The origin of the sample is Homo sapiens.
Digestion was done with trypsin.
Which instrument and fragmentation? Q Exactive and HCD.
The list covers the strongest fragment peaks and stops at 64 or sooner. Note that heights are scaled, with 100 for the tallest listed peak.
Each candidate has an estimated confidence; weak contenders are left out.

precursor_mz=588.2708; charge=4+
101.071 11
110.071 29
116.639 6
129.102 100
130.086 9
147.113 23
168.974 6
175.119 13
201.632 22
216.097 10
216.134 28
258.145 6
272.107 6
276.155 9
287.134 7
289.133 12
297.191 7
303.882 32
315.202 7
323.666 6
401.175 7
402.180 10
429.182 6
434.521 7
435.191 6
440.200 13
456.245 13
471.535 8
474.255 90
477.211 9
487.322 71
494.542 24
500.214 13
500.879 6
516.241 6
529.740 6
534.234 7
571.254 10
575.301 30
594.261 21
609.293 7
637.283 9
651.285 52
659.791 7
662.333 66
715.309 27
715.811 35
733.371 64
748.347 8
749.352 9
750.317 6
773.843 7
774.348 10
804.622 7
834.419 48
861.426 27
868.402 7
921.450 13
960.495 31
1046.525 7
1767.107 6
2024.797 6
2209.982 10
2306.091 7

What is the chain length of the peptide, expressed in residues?
20 residues in total.

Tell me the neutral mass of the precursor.
It comes to 2349.054 Da, via (m/z − 1.00728) × 4.

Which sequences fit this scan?
KC[+57.0215]PNHHHFENQSTASTPTEK (confidence 99%)

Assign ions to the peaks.
101.071 = immonium Q, 110.071 = immonium H, 129.102 = y1-H2O, 130.086 = y1-NH3, 147.113 = y1, 216.097 = QS internal, 258.145 = y2-H2O, 272.107 = b2-NH3, 276.155 = y2, 289.133 = b2, 434.521 = b10+++, 456.245 = y4-H2O, 474.255 = y4, 477.211 = b11+++, 516.241 = y18++++, 529.740 = b8++, 575.301 = y5, 594.261 = b9++, 609.293 = a5, 637.283 = b5, 651.285 = b10++, 662.333 = y6, 715.309 = b11++, 715.811 = b11++ isotope, 733.371 = y7, 750.317 = b12-NH3++, 774.348 = b6, 834.419 = y8, 921.450 = y9